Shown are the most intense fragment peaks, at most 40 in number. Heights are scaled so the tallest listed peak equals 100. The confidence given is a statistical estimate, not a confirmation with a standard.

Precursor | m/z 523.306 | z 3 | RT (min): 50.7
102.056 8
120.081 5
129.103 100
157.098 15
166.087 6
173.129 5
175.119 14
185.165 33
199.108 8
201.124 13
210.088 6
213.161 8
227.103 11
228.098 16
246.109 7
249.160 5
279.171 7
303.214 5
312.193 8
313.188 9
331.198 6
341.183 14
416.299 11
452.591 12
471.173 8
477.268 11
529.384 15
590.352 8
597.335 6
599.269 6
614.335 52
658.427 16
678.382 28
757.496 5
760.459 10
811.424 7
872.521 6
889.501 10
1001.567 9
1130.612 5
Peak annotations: {"y1": 175.119, "y2": 303.214, "y3": 416.299, "y4": 529.384, "y5": 658.427, "y6": 757.496, "y7": 872.521, "y8": 1001.567, "y9": 1130.612, "y10(2+)": 614.335, "y11(2+)": 678.382, "y11(3+)": 452.591, "b2": 213.161, "b7": 811.424, "a2": 185.165, "PE-28 internal": 199.108, "PE internal": 227.103, "PEED internal": 471.173, "immonium E": 102.056}
Proposed peptide: VIKPEEDVEIIKR (very high)
Mods: none
Share of listed intensity explained: 49%
Bond coverage: 11 of 12
Measured neutral mass: 1566.896 Da
Residues the ladder does not order: V1-I2

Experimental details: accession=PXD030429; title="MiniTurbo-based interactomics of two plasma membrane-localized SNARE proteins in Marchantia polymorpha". Taxon: Marchantia polymorpha. Cleavage enzyme: trypsin. Acquisition details: instrument Q Exactive, fragmentation HCD.